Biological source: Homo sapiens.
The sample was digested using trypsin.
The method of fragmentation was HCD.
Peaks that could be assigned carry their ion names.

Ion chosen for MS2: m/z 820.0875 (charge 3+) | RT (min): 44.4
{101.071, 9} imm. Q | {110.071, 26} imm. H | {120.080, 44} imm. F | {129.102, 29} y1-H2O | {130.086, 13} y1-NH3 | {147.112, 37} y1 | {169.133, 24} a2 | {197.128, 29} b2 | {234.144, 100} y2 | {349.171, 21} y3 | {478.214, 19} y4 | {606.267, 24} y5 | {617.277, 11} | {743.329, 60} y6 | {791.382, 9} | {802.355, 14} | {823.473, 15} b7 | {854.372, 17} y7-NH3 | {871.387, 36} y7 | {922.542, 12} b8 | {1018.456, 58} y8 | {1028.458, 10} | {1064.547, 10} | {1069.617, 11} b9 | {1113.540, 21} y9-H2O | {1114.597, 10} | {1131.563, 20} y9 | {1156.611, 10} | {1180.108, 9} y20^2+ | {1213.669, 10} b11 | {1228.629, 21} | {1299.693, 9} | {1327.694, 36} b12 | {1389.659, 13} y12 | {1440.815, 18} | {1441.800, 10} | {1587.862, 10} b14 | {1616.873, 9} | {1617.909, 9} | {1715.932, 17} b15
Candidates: {"VPLDERIVFSGNLFQHQEDSK": "99%"}
Mods: none
Elemental formula: C109H168N30O35
Error: +4.8 ppm
Bond coverage: 15 of 20
Taxon: Homo sapiens
Order not fixed by the main ion series: L3-I7, S10-G11